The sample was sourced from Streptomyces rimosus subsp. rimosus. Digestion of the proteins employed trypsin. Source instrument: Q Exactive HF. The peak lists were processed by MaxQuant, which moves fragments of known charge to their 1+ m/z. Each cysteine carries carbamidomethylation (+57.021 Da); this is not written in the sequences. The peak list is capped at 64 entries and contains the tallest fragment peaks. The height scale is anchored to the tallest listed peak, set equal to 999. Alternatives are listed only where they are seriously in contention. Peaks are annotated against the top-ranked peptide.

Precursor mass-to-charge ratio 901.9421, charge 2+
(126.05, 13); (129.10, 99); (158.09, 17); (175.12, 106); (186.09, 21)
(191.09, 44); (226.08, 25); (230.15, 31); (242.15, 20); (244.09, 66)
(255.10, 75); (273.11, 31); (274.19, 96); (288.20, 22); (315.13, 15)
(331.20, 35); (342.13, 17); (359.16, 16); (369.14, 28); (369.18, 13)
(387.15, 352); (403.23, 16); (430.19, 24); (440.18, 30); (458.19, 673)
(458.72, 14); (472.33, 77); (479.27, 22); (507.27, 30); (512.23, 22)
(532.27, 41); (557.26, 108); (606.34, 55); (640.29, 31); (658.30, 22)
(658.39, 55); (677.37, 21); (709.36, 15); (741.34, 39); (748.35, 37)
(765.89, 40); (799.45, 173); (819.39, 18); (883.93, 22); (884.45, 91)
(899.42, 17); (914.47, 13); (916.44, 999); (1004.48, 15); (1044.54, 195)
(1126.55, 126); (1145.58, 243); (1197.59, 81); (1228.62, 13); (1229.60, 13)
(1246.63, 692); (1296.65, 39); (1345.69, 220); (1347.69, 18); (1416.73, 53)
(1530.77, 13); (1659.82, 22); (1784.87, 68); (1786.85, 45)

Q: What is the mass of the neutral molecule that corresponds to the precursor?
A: It is 1801.870 Da, since (m/z − 1.00728) × 2 gives that value.

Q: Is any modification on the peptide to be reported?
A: Affirmative: acetylation on the N-terminus.

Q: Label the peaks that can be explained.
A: 916.44: y8, 1246.63: y11, 458.19: b4, 387.15: b3, 1145.58: y10, 1345.69: y12, 1044.54: y9, 557.26: b5, 175.12: y1, 274.19: y2, 255.10: b2-H2O, 244.09: int EN, 1416.73: y13, 532.27: y4, 765.89: y14++, 741.34: b7-H2O, 748.35: y6, 230.15: int TK, 640.29: b6-H2O, 273.11: b2, 440.18: b4-H2O, 369.14: b3-H2O, 226.08: int EN-H2O, 430.19: a4, 1659.82: y15, 658.30: b6, 186.09: int NA, 819.39: y7, 899.42: y8-NH3, 158.09: y1-NH3, 403.23: y3, 359.16: a3, 315.13: int ENA, 458.72: y8++, 1229.60: y11-NH3, 1530.77: y14, 1228.62: y11-H2O

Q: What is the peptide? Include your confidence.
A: (+42.01)-TENAVTTKPASEEEVR
Probability: 99%
Also possible: nothing close